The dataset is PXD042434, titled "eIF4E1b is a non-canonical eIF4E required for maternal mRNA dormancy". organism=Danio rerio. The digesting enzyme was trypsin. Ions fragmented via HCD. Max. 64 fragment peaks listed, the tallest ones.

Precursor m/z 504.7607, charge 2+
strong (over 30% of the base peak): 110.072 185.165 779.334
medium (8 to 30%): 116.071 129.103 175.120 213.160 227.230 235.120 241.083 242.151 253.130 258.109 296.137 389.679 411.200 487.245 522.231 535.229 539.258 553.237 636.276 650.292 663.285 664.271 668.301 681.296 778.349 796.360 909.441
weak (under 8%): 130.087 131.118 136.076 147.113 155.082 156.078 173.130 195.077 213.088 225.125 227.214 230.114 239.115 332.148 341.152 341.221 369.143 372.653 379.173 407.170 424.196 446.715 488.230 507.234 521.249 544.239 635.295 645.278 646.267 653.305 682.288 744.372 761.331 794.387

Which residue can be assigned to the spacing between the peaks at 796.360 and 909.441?
They sit 113.081 apart, and that matches leucine or isoleucine (L/I) (residue mass 113.084).

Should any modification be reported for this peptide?
No, there is none to report.

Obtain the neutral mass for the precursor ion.
With 1.00728 as the proton mass, (m/z − 1.00728) × 2 = 1007.507 Da.

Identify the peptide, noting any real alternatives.
VLQEQGTHP
Confidence: firm, 99%

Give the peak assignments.
imm(H): 110.072
y1: 116.071
a2: 185.165
b2: 213.160
internal-QE-CO: 230.114
y2-H2O: 235.120
internal-TH: 239.115
internal-LQ: 242.151
y2: 253.130
internal-QE: 258.109
internal-GTH: 296.137
b3: 341.221
y7-H2O^2: 389.679
y4: 411.200
internal-QGTH: 424.196
y8-NH3^2: 446.715
y5-H2O: 521.249
y5-NH3: 522.231
y5: 539.258
y6-H2O: 650.292
y6: 668.301
y7-H2O: 778.349
y7-NH3: 779.334
y7: 796.360
y8: 909.441

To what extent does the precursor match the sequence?
The calculated m/z is 504.7591, so the error is +3.2 ppm.

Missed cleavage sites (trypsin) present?
Missed sites: 0.